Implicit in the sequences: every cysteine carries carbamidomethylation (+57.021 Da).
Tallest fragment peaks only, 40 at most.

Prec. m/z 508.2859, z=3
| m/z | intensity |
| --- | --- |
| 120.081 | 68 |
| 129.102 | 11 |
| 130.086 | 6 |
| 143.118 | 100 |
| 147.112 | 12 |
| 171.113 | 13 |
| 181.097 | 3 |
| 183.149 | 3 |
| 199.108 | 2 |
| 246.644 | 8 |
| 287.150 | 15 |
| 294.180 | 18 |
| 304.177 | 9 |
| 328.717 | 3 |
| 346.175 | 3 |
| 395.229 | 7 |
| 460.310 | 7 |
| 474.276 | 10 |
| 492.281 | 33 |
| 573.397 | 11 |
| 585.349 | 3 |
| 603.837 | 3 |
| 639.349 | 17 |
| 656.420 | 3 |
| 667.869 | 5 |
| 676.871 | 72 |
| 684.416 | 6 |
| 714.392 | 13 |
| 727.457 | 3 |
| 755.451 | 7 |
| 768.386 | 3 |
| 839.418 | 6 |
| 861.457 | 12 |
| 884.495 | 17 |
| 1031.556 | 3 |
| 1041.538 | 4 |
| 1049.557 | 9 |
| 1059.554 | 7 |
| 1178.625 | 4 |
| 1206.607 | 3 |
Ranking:
  GIFRPLAEFPTFK (confidence 99%)
Modifications: none | Monoisotopic mass: 1521.8344 Da | Precursor mass error: +1.0 ppm | Bonds covered: 9 of 12 | Source protein: Uncharacterized protein (NEZAVI_LOCUS376, A0A9P0H1I6) | Taxon: Nezara viridula | Precursor neutral mass: 1521.836 Da | Order not shown by the fragments: G1-I2, F3-R4, P5-L6
Marked peaks: 120.081 -> imm F | 129.102 -> y1-H2O | 130.086 -> y1-NH3 | 143.118 -> a2 | 147.112 -> y1 | 171.113 -> b2 | 181.097 -> int PT-H2O | 199.108 -> int PT | 246.644 -> y4++ | 294.180 -> y2 | 304.177 -> int FR | 346.175 -> int FPT | 395.229 -> y3 | 474.276 -> b4 | 492.281 -> y4 | 639.349 -> y5 | 656.420 -> a6 | 667.869 -> y11-H2O++ | 676.871 -> y11++ | 684.416 -> b6 | 727.457 -> a7 | 755.451 -> b7 | 768.386 -> y6 | 839.418 -> y7 | 884.495 -> b8 | 1031.556 -> b9 | 1049.557 -> y9

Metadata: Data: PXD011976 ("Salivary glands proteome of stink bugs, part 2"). The sample derives from Nezara viridula. The sample: material: salivary glands; sex and stage: mature female; extract: soluble protein extract, trypsin digest. Cleavage enzyme: trypsin. The instrument in this experiment was Q Exactive Plus.